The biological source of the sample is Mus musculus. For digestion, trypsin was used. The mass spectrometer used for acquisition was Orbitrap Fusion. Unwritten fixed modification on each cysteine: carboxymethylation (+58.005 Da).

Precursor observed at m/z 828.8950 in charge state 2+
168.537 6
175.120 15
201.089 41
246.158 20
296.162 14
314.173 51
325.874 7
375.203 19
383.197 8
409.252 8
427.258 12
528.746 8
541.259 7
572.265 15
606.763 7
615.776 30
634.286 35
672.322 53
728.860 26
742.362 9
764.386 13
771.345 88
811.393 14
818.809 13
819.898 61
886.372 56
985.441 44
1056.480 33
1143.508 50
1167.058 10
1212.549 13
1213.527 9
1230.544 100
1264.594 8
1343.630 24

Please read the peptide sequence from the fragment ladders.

Given a precursor m/z of 828.8950 and a charge of 2+, the neutral mass equals 1655.775 Da.

The y-ion series, read from the C-terminus, with a start of 19.018 (water plus a proton):
y1 175.120: +156.102 = R
y2 246.158: +71.038 = A
y3 375.203: +129.045 = E
y? 634.286: +259.083 = a gap (could be M + Q, in either order)
y? 771.345: +137.059 = H
y? 886.372: +115.027 = D
y? 985.441: +99.069 = V
y? 1056.480: +71.039 = A
y? 1143.508: +87.028 = S
y? 1230.544: +87.036 = S
y? 1343.630: +113.086 = L/I
Remainder from the last y ion to MH+: 313.15 = a stretch of undetermined residues

b ladder, read from the N-terminal end, beginning with a proton (1.007):
b2 201.089: +200.082 = a gap (could be A + E, in either order)
b3 314.173: +113.084 = L/I
b4 427.258: +113.085 = L/I

That gives [200.082 Da]LLSSAVDH[259.083 Da]EAR; these steps do not settle the rest. Mass does not tell L from I, so L stands for either.

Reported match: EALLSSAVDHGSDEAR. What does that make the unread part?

Gap 200.082 -> EA (200.080)
Gap 259.083 -> GSD (259.080)
The peptide's calculated mass is 1655.775 Da.

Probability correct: 99%
Fragment assignments: {"1230.544": "y12", "771.345": "y7", "819.898": "prec-H2O++", "886.372": "y8", "672.322": "y13++", "314.173": "b3", "1143.508": "y11", "985.441": "y9", "201.089": "b2", "634.286": "y6", "1056.480": "y10", "615.776": "y12++", "728.860": "y14++", "1343.630": "y13", "246.158": "y2", "375.203": "y3", "572.265": "y11++", "175.120": "y1", "296.162": "b3-H2O", "764.386": "y15++", "427.258": "b4", "1213.527": "y12-NH3", "409.252": "b4-H2O", "1264.594": "b13-H2O", "528.746": "y10++"}